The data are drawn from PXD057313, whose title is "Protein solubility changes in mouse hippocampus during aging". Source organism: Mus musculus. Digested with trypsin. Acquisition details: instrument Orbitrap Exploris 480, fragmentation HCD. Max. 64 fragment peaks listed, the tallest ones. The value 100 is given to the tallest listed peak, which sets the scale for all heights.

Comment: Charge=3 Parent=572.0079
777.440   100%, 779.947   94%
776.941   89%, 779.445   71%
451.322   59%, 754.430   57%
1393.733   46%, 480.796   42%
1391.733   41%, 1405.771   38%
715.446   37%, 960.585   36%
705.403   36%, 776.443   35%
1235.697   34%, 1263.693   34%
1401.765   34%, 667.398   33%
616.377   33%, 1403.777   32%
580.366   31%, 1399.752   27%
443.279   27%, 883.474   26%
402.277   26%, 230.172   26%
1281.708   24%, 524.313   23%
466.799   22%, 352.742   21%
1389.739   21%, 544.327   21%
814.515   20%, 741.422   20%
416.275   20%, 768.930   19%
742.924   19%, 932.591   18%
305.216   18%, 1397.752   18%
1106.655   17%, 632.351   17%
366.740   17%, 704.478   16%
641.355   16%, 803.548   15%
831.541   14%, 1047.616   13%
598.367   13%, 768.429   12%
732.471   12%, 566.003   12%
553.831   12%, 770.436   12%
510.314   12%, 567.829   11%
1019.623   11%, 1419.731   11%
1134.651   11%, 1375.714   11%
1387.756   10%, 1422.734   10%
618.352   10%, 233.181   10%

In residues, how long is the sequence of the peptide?
The peptide is 10 residues long.

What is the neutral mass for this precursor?
Computed: 1713.002 Da. Method: (m/z − 1.00728) × 3.

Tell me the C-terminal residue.
Lysine, K.

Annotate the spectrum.
  451.322 y1
  580.366 y2
  667.398 y3
  754.430 y4
  883.474 y5
  732.471 b4
  366.740 b4(2+)
  831.541 b5
  416.275 b5(2+)
  960.585 b6
  480.796 b6(2+)
  1047.616 b7
  524.313 b7(2+)
  1134.651 b8
  567.829 b8(2+)
  1263.693 b9
  632.351 b9(2+)
  1235.697 y9-H2O
  618.352 y9-H2O(2+)
  616.377 b3-NH3
  715.446 b4-NH3
  814.515 b5-NH3
  704.478 a4
  803.548 a5
  932.591 a6
  1019.623 a7
  1106.655 a8
  566.003 prec-H2O(3+)
  305.216 cleaved tag

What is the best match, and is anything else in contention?
[+304.2071]-RATVVESSEK[+304.2071]
Confidence: confident

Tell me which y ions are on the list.
y1, y2, y3, y4 and y5.

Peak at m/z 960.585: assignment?
Assignment for m/z 960.585: b6, i.e. the first 6 residues (RATVVE), charge 1+.

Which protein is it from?
14-3-3 protein gamma (Ywhag, P61982), residues 143 to 152.